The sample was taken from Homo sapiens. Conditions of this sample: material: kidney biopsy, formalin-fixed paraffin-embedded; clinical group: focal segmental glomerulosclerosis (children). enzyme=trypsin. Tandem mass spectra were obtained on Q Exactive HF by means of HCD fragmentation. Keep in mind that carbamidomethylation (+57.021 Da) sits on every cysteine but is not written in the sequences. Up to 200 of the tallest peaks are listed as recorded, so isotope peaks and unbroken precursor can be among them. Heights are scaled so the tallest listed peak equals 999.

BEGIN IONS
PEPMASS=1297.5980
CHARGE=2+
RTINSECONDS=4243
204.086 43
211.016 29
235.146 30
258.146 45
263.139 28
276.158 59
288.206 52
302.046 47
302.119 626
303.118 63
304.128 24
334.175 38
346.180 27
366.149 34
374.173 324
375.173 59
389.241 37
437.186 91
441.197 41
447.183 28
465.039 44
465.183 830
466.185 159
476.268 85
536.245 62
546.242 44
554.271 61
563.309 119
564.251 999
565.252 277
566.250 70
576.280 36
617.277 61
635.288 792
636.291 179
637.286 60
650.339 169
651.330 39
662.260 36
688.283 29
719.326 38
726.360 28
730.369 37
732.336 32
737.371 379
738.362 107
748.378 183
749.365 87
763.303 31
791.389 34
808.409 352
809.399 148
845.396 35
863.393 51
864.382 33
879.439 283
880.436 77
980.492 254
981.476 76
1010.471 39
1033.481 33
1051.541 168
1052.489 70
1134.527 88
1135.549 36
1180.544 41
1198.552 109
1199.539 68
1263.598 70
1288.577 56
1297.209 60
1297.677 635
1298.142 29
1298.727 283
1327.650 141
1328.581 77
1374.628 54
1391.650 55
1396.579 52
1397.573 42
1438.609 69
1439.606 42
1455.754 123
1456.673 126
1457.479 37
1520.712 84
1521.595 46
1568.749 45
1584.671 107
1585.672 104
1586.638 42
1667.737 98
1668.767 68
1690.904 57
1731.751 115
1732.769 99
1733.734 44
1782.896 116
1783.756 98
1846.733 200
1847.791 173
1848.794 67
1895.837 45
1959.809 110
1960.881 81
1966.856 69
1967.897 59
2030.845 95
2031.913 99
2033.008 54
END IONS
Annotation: 564.251 b4, 465.183 b3, 635.288 b5, 302.119 b2, 737.371 y7, 808.409 y8, 879.439 y9, 565.252 b4 iso1, 980.492 y10, 748.378 b6, 636.291 b5 iso1, 650.339 y6, 1051.541 y11, 466.185 b3 iso1, 563.309 y5, 1198.552 y12, 437.186 a3, 476.268 y4, 1520.712 y15-CH4SO, 880.436 y9 iso1, 617.277 b5-H2O, 276.158 y2, 1288.577 prec-H2O++, 863.393 b7, 258.146 y2-H2O, 546.242 b4-H2O, 1180.544 y12-H2O, 1010.471 b8, 334.175 int. YVA, 719.326 y14-H2O++, 730.369 b6-H2O, 389.241 y3, 845.396 b7-H2O, 791.389 y8-NH3, 235.146 int. YV-CO, 263.139 int. YV
Peptide: (fo)-LCYVALDFEQEM(ox)ATAASSSSLEK
Probability: 0.90
Elemental formula: C110H172N26O42S2
Bonds covered: 18 of 22
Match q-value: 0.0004
Precursor neutral mass: 2593.181 Da
Stretches of unproven order: L1-C2, E9-E11, E22-K23